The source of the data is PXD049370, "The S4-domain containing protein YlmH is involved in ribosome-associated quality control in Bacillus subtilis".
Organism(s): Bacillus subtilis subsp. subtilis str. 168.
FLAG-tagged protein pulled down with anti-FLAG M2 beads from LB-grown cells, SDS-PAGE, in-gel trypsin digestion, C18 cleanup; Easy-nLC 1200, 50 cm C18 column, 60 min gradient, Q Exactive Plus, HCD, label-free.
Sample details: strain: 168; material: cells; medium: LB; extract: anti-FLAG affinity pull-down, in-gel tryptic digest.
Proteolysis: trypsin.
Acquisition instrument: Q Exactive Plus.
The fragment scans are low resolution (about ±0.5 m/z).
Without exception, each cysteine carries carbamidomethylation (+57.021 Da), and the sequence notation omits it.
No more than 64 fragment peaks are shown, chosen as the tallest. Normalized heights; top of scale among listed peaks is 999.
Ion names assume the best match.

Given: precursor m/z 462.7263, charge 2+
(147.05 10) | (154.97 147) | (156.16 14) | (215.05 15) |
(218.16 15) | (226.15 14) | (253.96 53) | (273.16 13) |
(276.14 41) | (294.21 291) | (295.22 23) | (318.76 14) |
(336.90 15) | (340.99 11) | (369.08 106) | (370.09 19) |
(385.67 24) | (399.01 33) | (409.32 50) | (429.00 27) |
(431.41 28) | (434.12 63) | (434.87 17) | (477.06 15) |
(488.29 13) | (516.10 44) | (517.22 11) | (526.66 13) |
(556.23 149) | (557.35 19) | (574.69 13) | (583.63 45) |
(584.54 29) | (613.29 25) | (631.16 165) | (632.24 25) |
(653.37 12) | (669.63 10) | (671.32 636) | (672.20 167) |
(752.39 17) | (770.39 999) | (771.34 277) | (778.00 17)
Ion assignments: 294.21 [y2 +FK], 409.32 [y3 +D], 556.23 [y4 +F], 671.32 [y5 +D], 770.39 [y6 +V], 385.67 [y6(2+)], 154.97 [b2 +[Delta:H(2)C(2)]-GA], 253.96 [b3 +V], 369.08 [b4 +D], 516.10 [b5 +F], 631.16 [b6 +D], 276.14 [y2-H2O], 613.29 [b6-H2O], 370.09 [b4+i], 517.22 [b5+i], 557.35 [y4+i], 632.24 [b6+i], 672.20 [y5+i], 771.34 [y6+i]
Assignment: [Delta:H(2)C(2)]-GAVDFDFK (80%)
Neutral mass: 923.438 Da